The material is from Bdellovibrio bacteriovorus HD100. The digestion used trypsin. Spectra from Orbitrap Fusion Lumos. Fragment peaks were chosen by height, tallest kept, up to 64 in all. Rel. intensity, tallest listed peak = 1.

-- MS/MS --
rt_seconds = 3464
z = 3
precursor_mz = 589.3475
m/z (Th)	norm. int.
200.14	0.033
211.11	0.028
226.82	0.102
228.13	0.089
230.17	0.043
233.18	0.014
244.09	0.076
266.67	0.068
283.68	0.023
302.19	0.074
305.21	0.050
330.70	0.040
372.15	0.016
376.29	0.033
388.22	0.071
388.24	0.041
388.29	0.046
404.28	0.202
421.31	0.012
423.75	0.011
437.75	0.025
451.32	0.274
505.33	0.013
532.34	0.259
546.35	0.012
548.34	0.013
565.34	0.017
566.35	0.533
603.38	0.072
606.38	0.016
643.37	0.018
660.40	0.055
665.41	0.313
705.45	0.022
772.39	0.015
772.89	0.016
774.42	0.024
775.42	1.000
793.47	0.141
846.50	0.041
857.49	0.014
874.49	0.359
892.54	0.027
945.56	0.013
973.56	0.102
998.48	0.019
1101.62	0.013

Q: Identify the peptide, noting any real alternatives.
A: [+304.2071]-VQAGDVVQVDK[+304.2071] (very strong)

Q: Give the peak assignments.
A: 451.32 -> y(1), 566.35 -> y(2), 283.68 -> y(2)^2+, 665.41 -> y(3), 793.47 -> y(4), 892.54 -> y(5), 404.28 -> b(1), 532.34 -> b(2), 603.38 -> b(3), 660.40 -> b(4), 775.42 -> b(5), 874.49 -> b(6), 973.56 -> b(7), 1101.62 -> b(8), 548.34 -> y(2)-18, 388.24 -> y(4)-18^2+, 643.37 -> b(4)-17, 376.29 -> a(1), 846.50 -> a(6), 945.56 -> a(7), 200.14 -> VQ-28 internal, 228.13 -> VQ internal, 244.09 -> AGD internal, 372.15 -> QAGD internal, 305.21 -> intact tag

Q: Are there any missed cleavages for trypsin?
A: There are none.

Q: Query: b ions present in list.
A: b1, b2, b3, b4, b5, b6, b7 and b8.

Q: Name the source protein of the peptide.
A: Large ribosomal subunit protein bL21 (rplU, Q6MGS3), residues 14 to 24.

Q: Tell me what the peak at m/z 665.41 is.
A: m/z 665.41 = y(3); the last 3 residues (VDK), charge 1+.